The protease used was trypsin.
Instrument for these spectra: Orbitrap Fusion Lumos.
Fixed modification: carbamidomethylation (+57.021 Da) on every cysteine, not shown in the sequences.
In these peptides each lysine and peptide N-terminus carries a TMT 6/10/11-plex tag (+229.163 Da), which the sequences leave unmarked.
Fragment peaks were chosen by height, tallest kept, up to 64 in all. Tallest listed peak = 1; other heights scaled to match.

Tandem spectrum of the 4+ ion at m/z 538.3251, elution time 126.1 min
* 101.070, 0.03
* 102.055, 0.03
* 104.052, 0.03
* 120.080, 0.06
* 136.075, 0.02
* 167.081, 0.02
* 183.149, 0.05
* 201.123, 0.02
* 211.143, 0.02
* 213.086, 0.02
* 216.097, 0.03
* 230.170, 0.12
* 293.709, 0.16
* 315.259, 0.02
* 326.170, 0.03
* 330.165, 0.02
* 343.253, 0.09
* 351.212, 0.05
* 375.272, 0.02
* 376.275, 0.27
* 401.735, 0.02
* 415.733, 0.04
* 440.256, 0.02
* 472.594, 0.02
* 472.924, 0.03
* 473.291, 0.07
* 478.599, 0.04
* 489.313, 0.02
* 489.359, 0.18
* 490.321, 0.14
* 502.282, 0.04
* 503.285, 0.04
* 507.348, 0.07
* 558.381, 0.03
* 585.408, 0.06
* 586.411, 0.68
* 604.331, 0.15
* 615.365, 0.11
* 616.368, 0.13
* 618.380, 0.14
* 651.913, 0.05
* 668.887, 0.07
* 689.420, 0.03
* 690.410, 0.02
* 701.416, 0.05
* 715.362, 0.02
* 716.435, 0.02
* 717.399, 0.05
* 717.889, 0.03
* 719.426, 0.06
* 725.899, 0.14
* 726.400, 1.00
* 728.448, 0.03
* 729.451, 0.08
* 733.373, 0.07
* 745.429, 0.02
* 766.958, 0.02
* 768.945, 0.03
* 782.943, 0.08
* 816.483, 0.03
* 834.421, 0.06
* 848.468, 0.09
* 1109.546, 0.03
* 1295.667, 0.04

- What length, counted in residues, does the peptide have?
  A total of 12 residues.

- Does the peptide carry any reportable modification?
  Negative.

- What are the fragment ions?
  376.28: y1
489.36: y2
586.41: y3
293.71: y3 2+
651.91: y7 2+
716.44: y8 2+
766.96: y9 2+
343.25: b1
490.32: b2
618.38: b3
719.43: b4
848.47: b5
668.89: b7 2+
726.40: b8 2+
782.94: b9 2+
701.42: b4-H2O
717.40: b8-H2O 2+
717.89: b8-NH3 2+
315.26: a1
183.15: int IP-CO
211.14: int IP
326.17: int DIP
473.29: int KD
604.33: int MKD
733.37: int EMKD
101.07: immonium Q
102.06: immonium E
104.05: immonium M
120.08: immonium F
230.17: intact tag

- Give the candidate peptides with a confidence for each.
  IFQTEMKDIPLK
Probability correct: 99%